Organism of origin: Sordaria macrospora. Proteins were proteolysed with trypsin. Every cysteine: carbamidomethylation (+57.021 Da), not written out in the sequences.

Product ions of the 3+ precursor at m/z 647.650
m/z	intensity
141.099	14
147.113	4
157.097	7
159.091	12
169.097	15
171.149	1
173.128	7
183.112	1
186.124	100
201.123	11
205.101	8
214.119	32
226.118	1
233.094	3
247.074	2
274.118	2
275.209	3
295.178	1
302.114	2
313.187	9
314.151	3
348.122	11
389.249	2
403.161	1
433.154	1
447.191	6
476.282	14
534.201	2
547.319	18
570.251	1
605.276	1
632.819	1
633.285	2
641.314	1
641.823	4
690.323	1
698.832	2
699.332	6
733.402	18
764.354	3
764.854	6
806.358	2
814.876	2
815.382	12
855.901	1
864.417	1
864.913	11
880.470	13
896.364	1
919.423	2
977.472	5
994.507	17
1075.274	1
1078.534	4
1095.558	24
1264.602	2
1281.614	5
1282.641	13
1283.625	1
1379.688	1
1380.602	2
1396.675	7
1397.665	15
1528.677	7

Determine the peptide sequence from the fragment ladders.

A precursor at m/z 647.650 with charge 3+ means a neutral mass of 1939.928 Da.

Take water plus a proton (19.018) as the start and read the y series from the C-terminus:
y1 147.113: +128.095 = K
y2 275.209: +128.096 = K
y3 389.249: +114.040 = N
y4 476.282: +87.033 = S
y5 547.319: +71.037 = A
y6 733.402: +186.083 = W
y7 880.470: +147.068 = F
y8 994.507: +114.037 = N
y9 1095.558: +101.051 = T
y11 1396.675: +301.117 = a gap that could be D + W
Gap between the last y ion and the whole peptide (MH+): 544.26 = an unresolved gap

We read the b series from the N-terminus, starting from a proton (1.007):
b2 214.119: +213.112 = a gap that could be G + R, or N + V
b3 313.187: +99.068 = V

The complement of y 1396.675 lies 232.08 from b 313.187: a gap that could be M + T

Reading, N- to C-terminus: [gap 213.112]V[gap 232.08][gap 301.117]TNFWASNKK (unresolved stretches are given as masses).

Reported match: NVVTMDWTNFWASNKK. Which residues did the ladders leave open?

213.112: NV, 213.111 by calculation
232.08: TM, 232.088 by calculation
301.117: DW, 301.106 by calculation
Total: 1939.925 Da calculated, 1939.928 Da from the precursor.

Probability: 99%
Peaks accounted for: [(147.113, "y1"), (275.209, "y2"), (389.249, "y3"), (476.282, "y4"), (547.319, "y5"), (733.402, "y6"), (880.470, "y7"), (994.507, "y8"), (1095.558, "y9"), (1281.614, "y10"), (641.314, "y10^2"), (1396.675, "y11"), (698.832, "y11^2"), (764.354, "y12^2"), (814.876, "y13^2"), (864.417, "y14^2"), (214.119, "b2"), (313.187, "b3"), (977.472, "y8-17"), (1078.534, "y9-17"), (1264.602, "y10-17"), (632.819, "y10-17^2"), (690.323, "y11-17^2"), (806.358, "y13-17^2"), (855.901, "y14-17^2"), (295.178, "b3-18"), (186.124, "a2"), (173.128, "int VT-28"), (183.112, "int VT-18"), (201.123, "int VT"), (205.101, "int TM-28"), (233.094, "int TM"), (247.074, "int MD"), (274.118, "int DW-28"), (302.114, "int DW"), (348.122, "int TMD"), (403.161, "int DWT"), (433.154, "int MDW"), (447.191, "int VTMD"), (534.201, "int TMDW"), (159.091, "imm. W")]